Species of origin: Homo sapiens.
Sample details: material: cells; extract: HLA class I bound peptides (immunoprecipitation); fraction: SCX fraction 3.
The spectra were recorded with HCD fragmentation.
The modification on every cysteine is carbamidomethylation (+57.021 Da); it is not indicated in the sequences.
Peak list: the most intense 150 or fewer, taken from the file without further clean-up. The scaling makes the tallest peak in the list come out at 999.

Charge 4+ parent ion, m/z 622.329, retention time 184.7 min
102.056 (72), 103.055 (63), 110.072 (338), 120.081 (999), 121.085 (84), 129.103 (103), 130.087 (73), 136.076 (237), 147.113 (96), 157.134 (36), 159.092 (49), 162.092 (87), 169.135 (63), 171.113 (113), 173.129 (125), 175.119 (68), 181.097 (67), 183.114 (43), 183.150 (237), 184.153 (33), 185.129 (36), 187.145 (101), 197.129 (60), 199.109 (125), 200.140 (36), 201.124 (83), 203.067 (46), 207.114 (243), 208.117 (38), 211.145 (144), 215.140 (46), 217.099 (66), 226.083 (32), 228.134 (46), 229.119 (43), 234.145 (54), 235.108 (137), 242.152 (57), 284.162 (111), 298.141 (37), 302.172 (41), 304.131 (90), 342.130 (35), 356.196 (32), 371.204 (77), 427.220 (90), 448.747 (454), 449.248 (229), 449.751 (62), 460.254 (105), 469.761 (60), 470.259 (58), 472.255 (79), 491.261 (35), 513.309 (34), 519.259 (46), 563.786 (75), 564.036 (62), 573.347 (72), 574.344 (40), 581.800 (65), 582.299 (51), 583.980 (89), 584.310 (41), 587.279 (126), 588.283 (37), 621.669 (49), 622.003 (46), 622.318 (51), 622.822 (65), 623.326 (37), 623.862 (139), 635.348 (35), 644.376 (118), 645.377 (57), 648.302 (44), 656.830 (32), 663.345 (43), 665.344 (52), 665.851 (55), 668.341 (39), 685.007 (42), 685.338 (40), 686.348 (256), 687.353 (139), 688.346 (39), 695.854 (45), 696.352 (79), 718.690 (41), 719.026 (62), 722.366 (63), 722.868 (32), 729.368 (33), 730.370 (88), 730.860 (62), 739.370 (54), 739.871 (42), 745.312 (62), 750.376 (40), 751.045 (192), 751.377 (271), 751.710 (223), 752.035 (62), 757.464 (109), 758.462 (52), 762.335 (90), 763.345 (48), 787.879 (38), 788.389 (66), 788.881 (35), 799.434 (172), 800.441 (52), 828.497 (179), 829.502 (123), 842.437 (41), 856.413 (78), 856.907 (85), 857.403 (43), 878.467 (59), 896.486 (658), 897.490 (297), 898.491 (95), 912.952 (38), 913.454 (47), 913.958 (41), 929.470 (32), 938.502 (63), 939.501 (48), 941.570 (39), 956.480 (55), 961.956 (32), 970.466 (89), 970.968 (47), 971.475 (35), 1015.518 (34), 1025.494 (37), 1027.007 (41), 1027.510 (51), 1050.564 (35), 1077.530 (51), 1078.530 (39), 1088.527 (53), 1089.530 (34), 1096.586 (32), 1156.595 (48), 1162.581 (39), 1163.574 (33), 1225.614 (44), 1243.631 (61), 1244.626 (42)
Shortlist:
1) FSSLNLRETNLDSLPLVDTHSK [secure]
Mods: none; Protein: Vimentin (VIM, P08670); Precursor neutral mass: 2485.287 Da; Residues the ladder does not order: F1-S2, S3-N10, L11-D12
Peaks accounted for:
120.08 → immonium F
896.49 → y8
448.75 → y8++
110.07 → immonium H
897.49 → y8 isotope
686.35 → y6
207.11 → a2
183.15 → internal LP-CO
449.25 → y8++ isotope
799.43 → y7
211.15 → internal LP
687.35 → y6 isotope
235.11 → b2
587.28 → y5
173.13 → internal SL-CO
129.10 → y1-H2O
147.11 → y1
898.49 → y8 2nd isotope
304.13 → b3-H2O
730.37 → b13-H2O++
121.09 → immonium F isotope
201.12 → internal SL
472.26 → y4
371.20 → y3
130.09 → y1-NH3
102.06 → immonium E
217.10 → b2-H2O
581.80 → b10++
449.75 → y8++ 2nd isotope
730.86 → b13-NH3++
234.15 → y2
739.37 → b13++
800.44 → y7 isotope
582.30 → b10++ isotope
228.13 → internal LN
203.07 → internal DS
695.85 → b12++
229.12 → internal LD
183.11 → internal SL-H2O
663.35 → internal PLVDTH
739.87 → b13++ isotope
1162.58 → b10
668.34 → y6-H2O
208.12 → a2 isotope
588.28 → y5 isotope
200.14 → internal LN-CO
184.15 → internal LP-CO isotope
1163.57 → b10 isotope